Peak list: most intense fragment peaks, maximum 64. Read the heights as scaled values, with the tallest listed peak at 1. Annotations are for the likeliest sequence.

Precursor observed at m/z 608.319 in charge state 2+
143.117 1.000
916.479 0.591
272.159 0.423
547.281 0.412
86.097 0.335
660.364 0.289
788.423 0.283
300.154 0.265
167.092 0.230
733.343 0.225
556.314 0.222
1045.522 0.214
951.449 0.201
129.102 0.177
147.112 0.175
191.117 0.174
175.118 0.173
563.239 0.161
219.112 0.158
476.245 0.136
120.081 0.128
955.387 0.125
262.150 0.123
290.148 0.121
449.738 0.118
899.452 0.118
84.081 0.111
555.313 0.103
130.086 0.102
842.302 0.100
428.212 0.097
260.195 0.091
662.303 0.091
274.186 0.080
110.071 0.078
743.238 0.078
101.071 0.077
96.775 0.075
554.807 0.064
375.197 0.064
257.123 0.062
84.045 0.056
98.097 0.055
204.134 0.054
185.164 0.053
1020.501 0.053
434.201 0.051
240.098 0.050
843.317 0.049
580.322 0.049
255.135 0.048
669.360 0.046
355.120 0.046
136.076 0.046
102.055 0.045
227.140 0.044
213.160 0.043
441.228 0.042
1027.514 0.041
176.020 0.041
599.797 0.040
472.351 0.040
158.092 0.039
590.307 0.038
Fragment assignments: 175.12 = y(1) +R, 375.20 = y(3) +AE, 476.25 = y(4) +T, 547.28 = y(5) +A, 660.36 = y(6) +I, 788.42 = y(7) +Q, 916.48 = y(8) +Q, 1045.52 = y(9) +E, 300.15 = b(2) +(cam)-LE, 428.21 = b(3) +Q, 669.36 = b(5) +QI, 158.09 = y(1)-NH3, 899.45 = y(8)-NH3, 449.74 = y(8)-H2O 2+, 1027.51 = y(9)-H2O, 143.12 = a(1), 272.16 = a(2), 257.12 = internal-QQ, 84.05 = Imm-E-H2O, 86.10 = Imm-L/I, 101.07 = Imm-Q, 102.06 = Imm-E
Top candidate: (cam)-LEQQIATAER (80%)

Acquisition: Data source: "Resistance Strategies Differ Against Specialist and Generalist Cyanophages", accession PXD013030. The sample: organism: Synechococcus; treatment: cyanophage infection. The proteins were cleaved with trypsin. The instrument was Q Exactive, and the fragmentation method was HCD.